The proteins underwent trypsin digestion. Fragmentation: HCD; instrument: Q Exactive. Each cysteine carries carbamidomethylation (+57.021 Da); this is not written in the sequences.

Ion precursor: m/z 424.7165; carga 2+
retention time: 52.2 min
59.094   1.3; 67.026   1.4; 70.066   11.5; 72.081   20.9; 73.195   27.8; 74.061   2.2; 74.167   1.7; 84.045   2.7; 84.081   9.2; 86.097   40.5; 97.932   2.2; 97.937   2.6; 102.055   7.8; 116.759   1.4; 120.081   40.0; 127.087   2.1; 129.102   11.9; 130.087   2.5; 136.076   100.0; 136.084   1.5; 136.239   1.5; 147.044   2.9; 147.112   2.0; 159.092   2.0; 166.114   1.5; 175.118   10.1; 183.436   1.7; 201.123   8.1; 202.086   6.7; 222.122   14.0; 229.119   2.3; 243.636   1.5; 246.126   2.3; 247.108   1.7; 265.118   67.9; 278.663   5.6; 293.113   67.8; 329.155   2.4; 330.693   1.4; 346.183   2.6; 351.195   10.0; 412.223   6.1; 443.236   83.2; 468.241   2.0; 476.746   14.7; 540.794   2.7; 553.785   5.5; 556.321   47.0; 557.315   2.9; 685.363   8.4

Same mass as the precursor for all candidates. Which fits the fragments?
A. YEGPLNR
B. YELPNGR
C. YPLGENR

Result: B, YELPNGR. Match counts for b and y ions: 5 for A, 8 for B and 2 for C.

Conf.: high, 99%
Annotated peaks: 70.066 immonium P; 84.045 immonium E-H2O; 86.097 immonium L/I; 102.055 immonium E; 136.076 immonium Y; 175.118 y1; 222.122 y4^2; 265.118 a2; 278.663 y5^2; 293.113 b2; 329.155 y3-NH3; 346.183 y3; 443.236 y4; 556.321 y5; 685.363 y6